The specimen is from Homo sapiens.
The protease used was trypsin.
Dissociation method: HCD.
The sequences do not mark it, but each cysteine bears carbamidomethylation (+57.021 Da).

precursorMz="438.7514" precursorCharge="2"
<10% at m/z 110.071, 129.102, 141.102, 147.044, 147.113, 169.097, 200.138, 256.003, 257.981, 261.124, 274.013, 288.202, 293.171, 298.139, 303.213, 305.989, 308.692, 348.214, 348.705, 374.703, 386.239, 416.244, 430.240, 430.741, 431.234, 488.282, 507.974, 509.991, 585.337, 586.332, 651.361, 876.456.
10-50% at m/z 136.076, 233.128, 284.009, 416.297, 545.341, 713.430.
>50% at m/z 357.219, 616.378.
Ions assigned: {"y_1": 147.113, "y_2": 303.213, "y_3": 416.297, "y_4": 545.341, "y_5": 616.378, "y_5 2+": 308.692, "y_6": 713.430, "y_6 2+": 357.219, "b_2": 261.124, "y_1-H2O": 129.102, "y_6-H2O 2+": 348.214, "y_6-NH3 2+": 348.705, "a_2": 233.128, "prec-NH3 2+": 430.240, "int PA-CO": 141.102, "int PA": 169.097, "int PAE": 298.139, "Y immonium": 136.076}
Best candidate: YPAEIRK - 99%
Monoisotopic mass: 875.4865 Da | Mass error: +2.0 ppm | Matched intensity: 78% | Cleavages seen: 6 of 6 | Protein: 5'-nucleotidase domain-containing protein 3 (NT5DC3, Q86UY8) | Protein's organism: Homo sapiens